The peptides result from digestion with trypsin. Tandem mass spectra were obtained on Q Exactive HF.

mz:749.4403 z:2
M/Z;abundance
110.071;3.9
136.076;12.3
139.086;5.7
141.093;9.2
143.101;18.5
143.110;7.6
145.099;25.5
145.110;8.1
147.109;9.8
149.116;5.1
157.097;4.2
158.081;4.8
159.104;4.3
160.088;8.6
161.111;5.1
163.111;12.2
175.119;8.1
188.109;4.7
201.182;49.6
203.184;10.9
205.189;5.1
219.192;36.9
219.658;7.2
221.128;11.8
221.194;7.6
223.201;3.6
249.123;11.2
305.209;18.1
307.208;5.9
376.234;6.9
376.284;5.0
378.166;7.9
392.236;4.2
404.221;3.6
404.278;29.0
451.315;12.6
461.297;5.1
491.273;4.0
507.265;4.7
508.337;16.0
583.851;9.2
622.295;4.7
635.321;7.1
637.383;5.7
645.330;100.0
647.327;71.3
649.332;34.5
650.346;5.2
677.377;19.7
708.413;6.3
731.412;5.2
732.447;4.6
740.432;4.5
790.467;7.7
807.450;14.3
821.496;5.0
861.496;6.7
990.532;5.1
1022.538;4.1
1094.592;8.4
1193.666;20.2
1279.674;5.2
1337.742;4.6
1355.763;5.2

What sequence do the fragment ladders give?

Precursor: m/z 749.4403; charge: 2+; neutral mass: 1496.866 Da.

From the C-terminus, the y series, with water plus one proton (19.018) as its origin:
y1 451.315: +432.297 = K(+304.21)
y2 508.337: +57.022 = G
y3 637.383: +129.046 = E
y4 708.413: +71.030 = A
y5 821.496: +113.083 = L/I
y? 1094.592: +273.096 = a gap that could be C(+57.02) + L/I, or S + W
Step from the last y ion to MH+: 403.28 = V with the terminal +304.21

Reading the b ions from the N-terminus, with a proton (1.007) as the start:
b1 404.278: +403.271 = V with the terminal +304.21
b2 461.297: +57.019 = G
b4 677.377: +216.080 = a gap that could be D + T, or E + S
b6 861.496: +184.119 = a gap that could be A + L/I
b7 990.532: +129.036 = E
The gap from the last b ion to the whole peptide (MH+, less water) is 489.33, which corresponds to a gap that could be G + K(+304.21)

These singly charged ions give only part of the sequence: (itraq8)-VG[gap 216.080]LAEGK(itraq8). Each L may be isoleucine.

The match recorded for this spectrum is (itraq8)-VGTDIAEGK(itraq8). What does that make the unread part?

216.080: TD, 216.075 by calculation
Total: 1496.866 Da calculated, 1496.866 Da from the precursor.

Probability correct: 99%
Peak assignments: 404.28 = b1; 677.38 = b4; 305.21 = cleaved tag; 508.34 = y2; 451.32 = y1; 1094.59 = y8; 861.50 = b6; 708.41 = y4; 637.38 = y3; 461.30 = b2; 990.53 = b7; 821.50 = y5; 376.28 = a1; 740.43 = parent-H2O(2+)